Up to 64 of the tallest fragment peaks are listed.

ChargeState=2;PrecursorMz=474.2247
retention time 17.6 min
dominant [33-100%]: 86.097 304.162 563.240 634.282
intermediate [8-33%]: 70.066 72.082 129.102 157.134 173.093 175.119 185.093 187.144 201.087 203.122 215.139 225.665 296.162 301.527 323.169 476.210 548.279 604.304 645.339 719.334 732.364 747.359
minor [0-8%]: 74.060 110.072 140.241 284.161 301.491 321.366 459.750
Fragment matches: immonium L/I 86.097, a2 173.093, y1 175.119, b2 201.087, b3-H2O 296.162, y2 304.162, y4 476.210, y5 563.240, y6 634.282, y7 747.359
Best candidate: EALASGDER (0.99)
Modified residues: none
Monoisotopic mass: 946.4356 Da
Matched intensity: 55%
Bonds covered: 6 of 8
Protein: DUF3043 domain-containing protein (OGH68_09525, A0ABY6I6W0)
Residues: 76-84
Taxon: Streptomyces peucetius
Neutral mass: 946.435 Da

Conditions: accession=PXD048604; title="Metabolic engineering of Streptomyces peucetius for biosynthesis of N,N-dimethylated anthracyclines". The specimen is from Streptomyces peucetius subsp. caesius. The protease here was trypsin. Acquired on Q Exactive HF with HCD.